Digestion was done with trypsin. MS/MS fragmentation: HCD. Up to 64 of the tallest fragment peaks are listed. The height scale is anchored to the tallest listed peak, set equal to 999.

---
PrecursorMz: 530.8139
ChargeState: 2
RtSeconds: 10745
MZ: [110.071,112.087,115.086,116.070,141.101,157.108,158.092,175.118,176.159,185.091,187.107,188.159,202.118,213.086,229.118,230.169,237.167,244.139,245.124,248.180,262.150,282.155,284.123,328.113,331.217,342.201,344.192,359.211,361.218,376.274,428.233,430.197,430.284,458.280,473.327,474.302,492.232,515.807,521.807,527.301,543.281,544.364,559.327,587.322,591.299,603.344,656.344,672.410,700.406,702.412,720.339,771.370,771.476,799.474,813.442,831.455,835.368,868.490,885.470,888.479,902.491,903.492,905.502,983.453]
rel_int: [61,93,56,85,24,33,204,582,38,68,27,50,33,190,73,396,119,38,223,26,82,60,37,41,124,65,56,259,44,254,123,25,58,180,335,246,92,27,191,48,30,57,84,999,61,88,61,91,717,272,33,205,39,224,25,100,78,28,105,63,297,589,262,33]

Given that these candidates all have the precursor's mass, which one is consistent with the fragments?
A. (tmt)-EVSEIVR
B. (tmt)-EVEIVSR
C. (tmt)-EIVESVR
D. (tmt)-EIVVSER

B - (tmt)-EVEIVSR. Matched b and y fragment ions: 5 for A, 11 for B, 5 for C and 3 for D.

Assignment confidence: secure
Peak annotations: y1 175.118, y2 262.150, y3 361.218, y4 474.302, y5 603.344, y6 702.412, b1 359.211, b2 458.280, b3 587.322, b4 700.406, b5 799.474, y1-H2O 157.108, y1-NH3 158.092, y2-H2O 244.139, y2-NH3 245.124, y3-NH3 344.192, b6-H2O 868.490, a1 331.217, a2 430.284, a3 559.327, a4 672.410, a5 771.476, prec-H2O^2 521.807, int VS 187.107, int VE 229.118, int VEI 342.201, Imm-R-NH3 112.087, tag ion 230.169
Likely also present: (tmt)-M(ox)DVEDPDAPK(tmt) (3+), giving y1 376.274, y2 473.327, b2 492.232, y3 544.364, b3 591.299, b4 720.339, b5 835.368